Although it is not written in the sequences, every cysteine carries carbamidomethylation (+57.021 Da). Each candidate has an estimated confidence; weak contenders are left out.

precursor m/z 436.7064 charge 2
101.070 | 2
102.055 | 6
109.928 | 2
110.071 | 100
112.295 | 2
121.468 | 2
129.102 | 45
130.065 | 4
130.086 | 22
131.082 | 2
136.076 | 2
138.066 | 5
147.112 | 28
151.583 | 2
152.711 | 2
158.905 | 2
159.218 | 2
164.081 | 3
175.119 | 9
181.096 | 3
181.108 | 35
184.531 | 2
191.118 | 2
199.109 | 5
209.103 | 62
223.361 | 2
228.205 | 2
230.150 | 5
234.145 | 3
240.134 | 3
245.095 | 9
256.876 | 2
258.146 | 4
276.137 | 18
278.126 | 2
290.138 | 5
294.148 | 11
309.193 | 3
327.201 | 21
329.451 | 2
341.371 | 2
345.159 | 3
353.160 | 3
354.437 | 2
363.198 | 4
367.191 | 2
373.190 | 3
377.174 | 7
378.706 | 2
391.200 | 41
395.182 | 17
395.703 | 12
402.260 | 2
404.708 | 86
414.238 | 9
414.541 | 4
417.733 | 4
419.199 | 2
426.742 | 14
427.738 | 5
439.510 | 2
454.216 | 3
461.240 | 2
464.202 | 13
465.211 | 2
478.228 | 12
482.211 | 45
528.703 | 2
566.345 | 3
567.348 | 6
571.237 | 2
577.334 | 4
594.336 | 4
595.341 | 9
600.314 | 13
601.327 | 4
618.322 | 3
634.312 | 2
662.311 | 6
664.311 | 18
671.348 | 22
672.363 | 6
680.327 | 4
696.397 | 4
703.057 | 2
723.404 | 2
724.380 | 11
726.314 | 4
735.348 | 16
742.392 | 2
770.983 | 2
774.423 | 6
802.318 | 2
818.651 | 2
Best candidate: HAWSPM(+15.99)K (confidence 0.99)
PTMs: oxidation on M6
Precursor error: -3.2 ppm
Bond coverage: 6 of 6
Taxon: Homo sapiens
Neutral mass: 871.398 Da
Fragment assignments:
110.07 Imm-H
404.71 prec-CH4SO++
209.10 b2
482.21 b4
129.10 y1-H2O
391.20 y3
181.11 a2
147.11 y1
130.09 y1-NH3
671.35 y6-CH4SO
327.20 y3-CH4SO
276.14 y2-H2O
664.31 y5
395.18 b3
735.35 y6
464.20 b4-H2O
600.31 y5-CH4SO
478.23 y4
294.15 y2
245.10 int(PM(+15.99))
377.17 b3-H2O
230.15 y2-CH4SO
290.14 b5++
454.22 a4
373.19 y3-H2O
367.19 a3

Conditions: Sample from Homo sapiens. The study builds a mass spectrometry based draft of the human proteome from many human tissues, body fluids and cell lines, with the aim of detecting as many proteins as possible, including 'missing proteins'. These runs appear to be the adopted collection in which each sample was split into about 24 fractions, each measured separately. Proteolysis: trypsin. Ion dissociation was performed by HCD.